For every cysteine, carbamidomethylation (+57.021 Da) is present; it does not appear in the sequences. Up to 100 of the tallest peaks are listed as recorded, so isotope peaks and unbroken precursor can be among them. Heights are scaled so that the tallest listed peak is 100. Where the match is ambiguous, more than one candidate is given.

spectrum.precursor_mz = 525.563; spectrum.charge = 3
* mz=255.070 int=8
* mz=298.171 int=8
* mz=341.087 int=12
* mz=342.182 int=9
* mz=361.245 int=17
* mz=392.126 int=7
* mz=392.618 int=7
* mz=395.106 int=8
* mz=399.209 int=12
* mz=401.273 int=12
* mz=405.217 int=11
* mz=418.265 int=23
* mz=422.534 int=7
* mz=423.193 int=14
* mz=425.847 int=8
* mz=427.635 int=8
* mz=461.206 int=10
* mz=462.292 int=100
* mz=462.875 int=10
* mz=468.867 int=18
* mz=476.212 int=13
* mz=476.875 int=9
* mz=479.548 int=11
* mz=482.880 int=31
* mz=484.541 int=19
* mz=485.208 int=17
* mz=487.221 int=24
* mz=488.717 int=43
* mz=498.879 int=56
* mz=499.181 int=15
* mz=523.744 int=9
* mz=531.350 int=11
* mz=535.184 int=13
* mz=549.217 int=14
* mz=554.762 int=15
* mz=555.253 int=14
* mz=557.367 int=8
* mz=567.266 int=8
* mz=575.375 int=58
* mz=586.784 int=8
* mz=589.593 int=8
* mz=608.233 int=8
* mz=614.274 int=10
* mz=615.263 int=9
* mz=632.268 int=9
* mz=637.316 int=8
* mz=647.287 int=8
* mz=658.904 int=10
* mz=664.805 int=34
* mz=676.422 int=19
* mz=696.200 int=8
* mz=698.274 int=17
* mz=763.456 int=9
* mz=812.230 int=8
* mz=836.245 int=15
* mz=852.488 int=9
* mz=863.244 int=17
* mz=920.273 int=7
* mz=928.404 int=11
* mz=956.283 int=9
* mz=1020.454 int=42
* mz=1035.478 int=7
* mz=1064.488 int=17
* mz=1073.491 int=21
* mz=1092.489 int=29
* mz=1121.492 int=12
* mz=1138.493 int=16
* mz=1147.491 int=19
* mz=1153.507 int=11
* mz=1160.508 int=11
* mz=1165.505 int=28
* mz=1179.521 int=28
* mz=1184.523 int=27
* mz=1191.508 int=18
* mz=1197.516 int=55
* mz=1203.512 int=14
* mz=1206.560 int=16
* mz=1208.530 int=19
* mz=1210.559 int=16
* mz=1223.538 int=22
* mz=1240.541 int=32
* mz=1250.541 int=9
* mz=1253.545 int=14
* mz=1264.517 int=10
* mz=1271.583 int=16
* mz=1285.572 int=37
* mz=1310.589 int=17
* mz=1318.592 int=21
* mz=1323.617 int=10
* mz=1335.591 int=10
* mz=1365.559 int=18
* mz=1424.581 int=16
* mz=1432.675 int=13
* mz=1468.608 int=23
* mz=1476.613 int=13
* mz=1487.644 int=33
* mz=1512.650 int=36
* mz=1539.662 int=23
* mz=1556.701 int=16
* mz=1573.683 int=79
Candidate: no peptide assigned
Precursor neutral mass: 1573.667 Da

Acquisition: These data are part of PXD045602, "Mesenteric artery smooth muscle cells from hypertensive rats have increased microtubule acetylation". This sample is of Rattus norvegicus origin. The sample was digested using trypsin. Analysis was carried out on timsTOF Pro. Processing: isotope clusters collapsed and converted to charge 1; other peaks left as measured.